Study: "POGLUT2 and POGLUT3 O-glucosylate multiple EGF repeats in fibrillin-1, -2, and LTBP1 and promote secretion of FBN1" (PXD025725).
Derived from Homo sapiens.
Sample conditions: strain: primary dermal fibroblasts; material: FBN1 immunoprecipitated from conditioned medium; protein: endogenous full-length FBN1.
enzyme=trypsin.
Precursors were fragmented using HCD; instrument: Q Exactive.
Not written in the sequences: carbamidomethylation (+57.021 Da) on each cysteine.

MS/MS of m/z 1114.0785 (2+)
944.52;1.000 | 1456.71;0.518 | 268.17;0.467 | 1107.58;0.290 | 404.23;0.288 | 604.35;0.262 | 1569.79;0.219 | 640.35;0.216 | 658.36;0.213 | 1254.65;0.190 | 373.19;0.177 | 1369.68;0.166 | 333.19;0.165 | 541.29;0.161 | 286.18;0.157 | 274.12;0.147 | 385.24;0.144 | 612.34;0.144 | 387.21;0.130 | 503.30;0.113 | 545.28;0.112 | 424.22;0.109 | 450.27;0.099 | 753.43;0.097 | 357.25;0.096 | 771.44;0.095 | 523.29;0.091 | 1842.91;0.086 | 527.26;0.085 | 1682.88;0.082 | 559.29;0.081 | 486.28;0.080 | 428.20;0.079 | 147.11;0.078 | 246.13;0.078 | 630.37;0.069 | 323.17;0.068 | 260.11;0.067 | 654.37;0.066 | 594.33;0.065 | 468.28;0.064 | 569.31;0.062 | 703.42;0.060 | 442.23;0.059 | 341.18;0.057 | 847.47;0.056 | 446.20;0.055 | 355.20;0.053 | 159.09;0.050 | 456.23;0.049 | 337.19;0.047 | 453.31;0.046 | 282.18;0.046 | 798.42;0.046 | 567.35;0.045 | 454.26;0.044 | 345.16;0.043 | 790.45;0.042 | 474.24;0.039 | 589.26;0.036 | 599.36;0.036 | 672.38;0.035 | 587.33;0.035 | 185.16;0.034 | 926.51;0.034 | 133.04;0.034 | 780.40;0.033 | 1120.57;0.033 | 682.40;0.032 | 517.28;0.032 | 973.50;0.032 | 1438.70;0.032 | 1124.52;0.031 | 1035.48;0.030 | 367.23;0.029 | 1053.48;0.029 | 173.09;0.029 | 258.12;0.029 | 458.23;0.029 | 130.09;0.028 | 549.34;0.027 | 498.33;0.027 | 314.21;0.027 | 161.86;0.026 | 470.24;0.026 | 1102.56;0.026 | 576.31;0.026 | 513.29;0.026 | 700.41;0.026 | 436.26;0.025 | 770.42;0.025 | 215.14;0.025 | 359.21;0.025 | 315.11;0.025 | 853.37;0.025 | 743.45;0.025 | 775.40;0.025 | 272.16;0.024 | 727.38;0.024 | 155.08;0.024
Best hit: unassigned